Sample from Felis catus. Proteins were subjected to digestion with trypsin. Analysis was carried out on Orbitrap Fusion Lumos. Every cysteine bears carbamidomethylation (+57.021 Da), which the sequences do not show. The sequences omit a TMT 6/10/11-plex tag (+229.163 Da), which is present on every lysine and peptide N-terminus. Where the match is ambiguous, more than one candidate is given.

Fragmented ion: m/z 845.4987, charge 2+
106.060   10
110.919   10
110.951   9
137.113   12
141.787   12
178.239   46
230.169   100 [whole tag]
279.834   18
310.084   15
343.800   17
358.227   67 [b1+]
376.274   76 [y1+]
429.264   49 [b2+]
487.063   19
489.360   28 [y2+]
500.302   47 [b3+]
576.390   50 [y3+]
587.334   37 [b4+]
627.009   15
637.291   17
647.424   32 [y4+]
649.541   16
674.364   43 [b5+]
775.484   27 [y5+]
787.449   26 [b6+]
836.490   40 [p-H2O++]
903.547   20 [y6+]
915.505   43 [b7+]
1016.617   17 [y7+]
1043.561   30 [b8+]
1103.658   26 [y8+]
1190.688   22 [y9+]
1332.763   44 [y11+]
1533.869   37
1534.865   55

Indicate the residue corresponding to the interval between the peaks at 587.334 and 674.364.
For a gap of 87.030, the match is serine (S), with residue mass 87.032.

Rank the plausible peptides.
* QAASSLQQASLK (prob. 0.99)

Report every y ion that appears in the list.
y1, y2, y3, y4, y5, y6, y7, y8, y9 and y11.

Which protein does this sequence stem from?
Stress-70 protein, mitochondrial (HSPA9, A0ABI7Z9Y6), residues 635 to 646.

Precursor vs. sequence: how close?
The theoretical m/z is 845.4986, which gives an error of +0.1 ppm.

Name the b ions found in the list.
b1, b2, b3, b4, b5, b6, b7 and b8.